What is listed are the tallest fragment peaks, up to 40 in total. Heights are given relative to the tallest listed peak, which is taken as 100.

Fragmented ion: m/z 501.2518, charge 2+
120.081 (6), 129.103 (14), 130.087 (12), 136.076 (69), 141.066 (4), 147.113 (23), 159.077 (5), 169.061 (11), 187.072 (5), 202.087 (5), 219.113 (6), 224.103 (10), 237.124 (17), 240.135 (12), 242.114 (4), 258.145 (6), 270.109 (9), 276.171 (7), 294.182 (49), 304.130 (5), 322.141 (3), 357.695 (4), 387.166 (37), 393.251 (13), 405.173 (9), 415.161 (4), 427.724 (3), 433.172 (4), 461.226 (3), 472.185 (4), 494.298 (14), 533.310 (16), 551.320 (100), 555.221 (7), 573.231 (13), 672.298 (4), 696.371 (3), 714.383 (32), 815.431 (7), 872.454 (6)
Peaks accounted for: {"147.11": "y1+", "294.18": "y2+", "393.25": "y3+", "494.30": "y4+", "551.32": "y5+", "714.38": "y6+", "357.70": "y6++", "815.43": "y7+", "872.45": "y8+", "187.07": "b2+", "129.10": "y1-H2O+", "130.09": "y1-NH3+", "276.17": "y2-H2O+", "533.31": "y5-H2O+", "696.37": "y6-H2O+", "427.72": "y8-H2O++", "169.06": "b2-H2O+", "270.11": "b3-H2O+", "433.17": "b4-H2O+", "159.08": "a2+", "240.14": "internal-GTV-H2O", "258.15": "internal-GTV", "304.13": "internal-GTY-H2O", "322.14": "internal-GTY", "120.08": "Imm-F", "136.08": "Imm-Y"}
Proposed peptide: EGTYGTVFK
Probability correct: 0.99
Formula: C46H68N10O15; Monoisotopic mass: 1000.4866 Da; Bond coverage: 8 of 8; Source protein: Cyclin-dependent kinase 5 (CDK5, Q00535)

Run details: Taxonomy: Homo sapiens. Acquired with HCD fragmentation.